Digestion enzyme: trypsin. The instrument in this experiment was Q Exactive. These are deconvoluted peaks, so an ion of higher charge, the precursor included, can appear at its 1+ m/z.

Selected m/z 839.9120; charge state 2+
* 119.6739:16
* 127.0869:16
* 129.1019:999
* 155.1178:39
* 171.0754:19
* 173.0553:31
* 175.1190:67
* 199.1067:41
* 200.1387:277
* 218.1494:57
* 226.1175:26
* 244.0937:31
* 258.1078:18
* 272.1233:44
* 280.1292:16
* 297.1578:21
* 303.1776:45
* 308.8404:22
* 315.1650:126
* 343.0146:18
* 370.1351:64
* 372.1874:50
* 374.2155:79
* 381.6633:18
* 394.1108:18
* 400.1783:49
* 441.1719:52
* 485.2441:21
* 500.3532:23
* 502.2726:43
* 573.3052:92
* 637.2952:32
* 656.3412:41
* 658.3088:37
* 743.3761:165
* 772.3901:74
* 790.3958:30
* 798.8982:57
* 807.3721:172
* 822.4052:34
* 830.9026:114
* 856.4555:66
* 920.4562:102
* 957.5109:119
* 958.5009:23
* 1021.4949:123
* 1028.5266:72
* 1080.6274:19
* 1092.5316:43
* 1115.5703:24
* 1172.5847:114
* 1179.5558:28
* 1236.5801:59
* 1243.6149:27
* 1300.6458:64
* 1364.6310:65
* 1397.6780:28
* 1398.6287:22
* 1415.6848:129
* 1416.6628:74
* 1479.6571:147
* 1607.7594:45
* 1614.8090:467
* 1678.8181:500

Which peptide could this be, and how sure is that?
AKN[Deamidated]GAGSATLSM[Oxidation]AQAGAR (secure, 99%)

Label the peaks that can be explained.
175.1190	y1
200.1387	b2
297.1578	b3-H2O
303.1776	y3
315.1650	b3
372.1874	b4
374.2155	y4
485.2441	y5-NH3
502.2726	y5
573.3052	y6
656.3412	y7-CH4SO
658.3088	b8
743.3761	y8-CH4SO
807.3721	y8
830.9026	prec-H2O²⁺
856.4555	y9-CH4SO
920.4562	y9
957.5109	y10-CH4SO
1021.4949	y10
1092.5316	y11
1115.5703	y12-CH4SO
1179.5558	y12
1236.5801	y13
1300.6458	y15-CH4SO
1364.6310	y15
1415.6848	b16-H2O
1416.6628	b16-NH3
1479.6571	y16
1607.7594	y17

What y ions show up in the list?
y1, y3, y4, y5, y6, y8, y9, y10, y11, y12, y13, y15, y16 and y17.